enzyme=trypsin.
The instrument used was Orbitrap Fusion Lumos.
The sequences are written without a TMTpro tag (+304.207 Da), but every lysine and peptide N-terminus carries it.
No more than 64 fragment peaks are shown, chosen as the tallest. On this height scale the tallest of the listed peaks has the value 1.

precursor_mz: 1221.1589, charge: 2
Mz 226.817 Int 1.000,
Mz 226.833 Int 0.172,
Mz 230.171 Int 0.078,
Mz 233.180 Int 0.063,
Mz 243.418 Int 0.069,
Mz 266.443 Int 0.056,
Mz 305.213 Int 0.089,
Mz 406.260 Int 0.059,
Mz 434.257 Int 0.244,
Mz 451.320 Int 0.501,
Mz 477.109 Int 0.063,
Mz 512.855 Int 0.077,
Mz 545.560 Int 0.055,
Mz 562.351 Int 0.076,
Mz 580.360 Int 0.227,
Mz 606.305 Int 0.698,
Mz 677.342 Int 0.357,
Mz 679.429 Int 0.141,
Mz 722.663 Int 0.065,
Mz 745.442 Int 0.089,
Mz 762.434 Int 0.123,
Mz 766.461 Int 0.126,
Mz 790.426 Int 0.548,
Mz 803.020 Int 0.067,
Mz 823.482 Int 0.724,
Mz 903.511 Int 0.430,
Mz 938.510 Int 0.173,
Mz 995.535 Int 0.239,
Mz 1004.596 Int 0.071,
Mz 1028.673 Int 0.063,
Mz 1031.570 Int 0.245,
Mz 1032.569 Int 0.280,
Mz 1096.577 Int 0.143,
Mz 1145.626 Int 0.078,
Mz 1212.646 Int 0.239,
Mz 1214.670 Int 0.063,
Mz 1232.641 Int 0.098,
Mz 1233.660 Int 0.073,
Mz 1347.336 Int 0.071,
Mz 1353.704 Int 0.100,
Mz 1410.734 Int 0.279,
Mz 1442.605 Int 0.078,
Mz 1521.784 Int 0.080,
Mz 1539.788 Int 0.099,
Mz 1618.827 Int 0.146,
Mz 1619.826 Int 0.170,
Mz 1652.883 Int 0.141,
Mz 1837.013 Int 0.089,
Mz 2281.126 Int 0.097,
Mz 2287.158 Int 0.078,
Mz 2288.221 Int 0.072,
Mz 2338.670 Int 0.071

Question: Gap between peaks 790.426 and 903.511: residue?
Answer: That is a gap of 113.085, so it matches leucine or isoleucine (L/I) (residue mass 113.084).

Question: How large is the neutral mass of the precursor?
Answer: From (m/z − 1.00728) × 2 we get 2440.303 Da.

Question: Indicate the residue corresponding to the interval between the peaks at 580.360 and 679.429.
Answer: Observed 99.069, residue mass 99.068, matched to valine (V).

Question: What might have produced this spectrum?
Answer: EGDALLQGGSLTGN(+0.98)GSVEK
Match confidence: 0.99

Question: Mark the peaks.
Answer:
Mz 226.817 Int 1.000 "?",
Mz 226.833 Int 0.172 "?",
Mz 230.171 Int 0.078 "?",
Mz 233.180 Int 0.063 "?",
Mz 243.418 Int 0.069 "?",
Mz 266.443 Int 0.056 "?",
Mz 305.213 Int 0.089 "tag ion",
Mz 406.260 Int 0.059 "a1",
Mz 434.257 Int 0.244 "b1",
Mz 451.320 Int 0.501 "y1",
Mz 477.109 Int 0.063 "?",
Mz 512.855 Int 0.077 "?",
Mz 545.560 Int 0.055 "?",
Mz 562.351 Int 0.076 "y2-H2O",
Mz 580.360 Int 0.227 "y2",
Mz 606.305 Int 0.698 "b3",
Mz 677.342 Int 0.357 "b4",
Mz 679.429 Int 0.141 "y3",
Mz 722.663 Int 0.065 "?",
Mz 745.442 Int 0.089 "?",
Mz 762.434 Int 0.123 "a5",
Mz 766.461 Int 0.126 "y4",
Mz 790.426 Int 0.548 "b5",
Mz 803.020 Int 0.067 "?",
Mz 823.482 Int 0.724 "y5",
Mz 903.511 Int 0.430 "b6",
Mz 938.510 Int 0.173 "y6",
Mz 995.535 Int 0.239 "y7",
Mz 1004.596 Int 0.071 "?",
Mz 1028.673 Int 0.063 "?",
Mz 1031.570 Int 0.245 "b7",
Mz 1032.569 Int 0.280 "b7 isotope",
Mz 1096.577 Int 0.143 "y8",
Mz 1145.626 Int 0.078 "?",
Mz 1212.646 Int 0.239 "parent-NH3 2+",
Mz 1214.670 Int 0.063 "?",
Mz 1232.641 Int 0.098 "b10",
Mz 1233.660 Int 0.073 "?",
Mz 1347.336 Int 0.071 "?",
Mz 1353.704 Int 0.100 "y11",
Mz 1410.734 Int 0.279 "y12",
Mz 1442.605 Int 0.078 "?",
Mz 1521.784 Int 0.080 "y13-NH3",
Mz 1539.788 Int 0.099 "?",
Mz 1618.827 Int 0.146 "b14",
Mz 1619.826 Int 0.170 "b14 isotope",
Mz 1652.883 Int 0.141 "?",
Mz 1837.013 Int 0.089 "?",
Mz 2281.126 Int 0.097 "?",
Mz 2287.158 Int 0.078 "?",
Mz 2288.221 Int 0.072 "?",
Mz 2338.670 Int 0.071 "?"